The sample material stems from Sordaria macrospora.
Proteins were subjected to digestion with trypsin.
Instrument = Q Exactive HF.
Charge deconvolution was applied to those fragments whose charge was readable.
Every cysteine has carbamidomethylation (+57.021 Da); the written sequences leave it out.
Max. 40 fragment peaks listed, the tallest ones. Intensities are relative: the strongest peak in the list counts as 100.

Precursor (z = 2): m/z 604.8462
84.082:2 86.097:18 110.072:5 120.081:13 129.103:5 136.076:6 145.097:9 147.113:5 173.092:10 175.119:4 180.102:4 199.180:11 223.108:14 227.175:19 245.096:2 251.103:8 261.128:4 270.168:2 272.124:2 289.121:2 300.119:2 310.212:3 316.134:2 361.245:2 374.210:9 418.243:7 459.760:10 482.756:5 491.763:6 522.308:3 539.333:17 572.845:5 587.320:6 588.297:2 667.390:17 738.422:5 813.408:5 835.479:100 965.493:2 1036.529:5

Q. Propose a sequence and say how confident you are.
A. ILM[Oxidation]PAGAPPGIR
Certainty: very high

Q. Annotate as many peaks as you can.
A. 86.097 imm. L/I; 175.119 y1; 199.180 a2; 227.175 b2; 245.096 internal-M[Oxidation]P; 261.128 internal-LM[Oxidation]; 310.212 b3-CH4SO; 316.134 internal-M[Oxidation]PA; 374.210 b3; 418.243 y9²⁺; 459.760 y10-CH4SO²⁺; 491.763 y10²⁺; 522.308 y5-NH3; 539.333 y5; 572.845 prec-CH4SO²⁺; 667.390 y7; 738.422 y8; 835.479 y9; 965.493 y10-NH3

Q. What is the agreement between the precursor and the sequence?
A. The calculated value is m/z 604.8446, and the resulting error is +2.6 ppm.

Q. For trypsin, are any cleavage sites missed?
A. Missed sites: 0.

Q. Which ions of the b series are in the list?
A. b2 and b3.

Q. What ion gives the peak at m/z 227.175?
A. At m/z 227.175: b2, corresponding to the first 2 residues (IL), charge 1+.